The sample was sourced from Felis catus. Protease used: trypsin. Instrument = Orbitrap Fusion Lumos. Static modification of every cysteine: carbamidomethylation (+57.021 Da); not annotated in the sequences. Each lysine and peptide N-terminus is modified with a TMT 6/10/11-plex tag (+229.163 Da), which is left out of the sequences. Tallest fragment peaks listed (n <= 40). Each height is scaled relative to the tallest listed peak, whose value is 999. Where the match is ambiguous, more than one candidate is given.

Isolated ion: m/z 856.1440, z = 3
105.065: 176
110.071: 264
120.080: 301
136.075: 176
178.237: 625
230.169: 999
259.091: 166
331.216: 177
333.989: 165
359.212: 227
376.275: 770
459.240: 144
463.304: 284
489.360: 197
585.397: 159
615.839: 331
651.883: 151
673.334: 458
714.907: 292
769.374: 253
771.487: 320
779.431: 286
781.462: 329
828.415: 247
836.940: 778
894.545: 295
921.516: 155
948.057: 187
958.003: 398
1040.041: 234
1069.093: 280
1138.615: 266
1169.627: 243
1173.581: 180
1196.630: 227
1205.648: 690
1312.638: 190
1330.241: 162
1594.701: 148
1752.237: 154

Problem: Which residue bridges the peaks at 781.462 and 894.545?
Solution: Observed 113.083, residue mass 113.084, matched to leucine or isoleucine (L/I).

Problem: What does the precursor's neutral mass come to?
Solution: 2565.410 Da, the result of (m/z minus 1.00728) times 3.

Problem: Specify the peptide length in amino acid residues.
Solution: The peptide is 16 residues long.

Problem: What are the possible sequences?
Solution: EAQDAEKVVEDIEYLK (99%)

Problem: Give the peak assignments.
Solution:
230.169	tag ion
836.940	b11^2
376.275	y1
673.334	b4
958.003	b13^2
615.839	b7^2
781.462	y4
894.545	y5
714.907	b9^2
779.431	b10^2
1069.093	y14^2
1138.615	y7
359.212	b1
489.360	y2
331.216	a1
136.075	imm Y

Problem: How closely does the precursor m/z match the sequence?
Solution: The calculated value is m/z 856.1455, and the resulting error is -1.7 ppm.